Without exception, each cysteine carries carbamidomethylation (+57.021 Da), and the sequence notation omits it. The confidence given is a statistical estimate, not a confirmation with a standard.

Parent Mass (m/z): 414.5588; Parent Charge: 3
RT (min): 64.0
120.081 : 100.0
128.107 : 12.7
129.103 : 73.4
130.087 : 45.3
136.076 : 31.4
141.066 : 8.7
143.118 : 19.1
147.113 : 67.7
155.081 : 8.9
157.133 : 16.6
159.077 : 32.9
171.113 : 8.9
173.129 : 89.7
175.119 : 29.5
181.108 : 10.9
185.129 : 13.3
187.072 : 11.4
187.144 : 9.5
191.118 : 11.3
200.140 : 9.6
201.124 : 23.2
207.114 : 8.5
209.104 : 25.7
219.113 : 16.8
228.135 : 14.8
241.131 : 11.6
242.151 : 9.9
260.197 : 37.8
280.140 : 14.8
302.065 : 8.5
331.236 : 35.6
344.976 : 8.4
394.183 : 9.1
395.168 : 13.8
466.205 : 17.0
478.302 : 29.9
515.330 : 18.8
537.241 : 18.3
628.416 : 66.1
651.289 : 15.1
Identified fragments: 147.113 [y1] | 260.197 [y2] | 331.236 [y3] | 478.302 [y4] | 187.072 [b2] | 395.168 [b4] | 466.205 [b5] | 537.241 [b6] | 651.289 [b7] | 129.103 [y1-18] | 130.087 [y1-17] | 159.077 [a2] | 157.133 [internal-AL-28] | 181.108 [internal-AH-28] | 185.129 [internal-AL] | 191.118 [internal-FA-28] | 200.140 [internal-NL-28] | 209.104 [internal-AH] | 219.113 [internal-FA] | 228.135 [internal-NL] | 280.140 [internal-AAH] | 394.183 [internal-HAAN] | 120.081 [immonium F]
Potential peptides: {"DAAHAANLFALK": "99%"}
Elemental formula: C56H88N16O16
Mass error: -1.5 ppm
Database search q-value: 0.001
Precursor neutral mass: 1240.655 Da
Stretches of unproven order: D1-A2, A3-H4

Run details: Protein cleavage by trypsin. Measured on Q Exactive (HCD).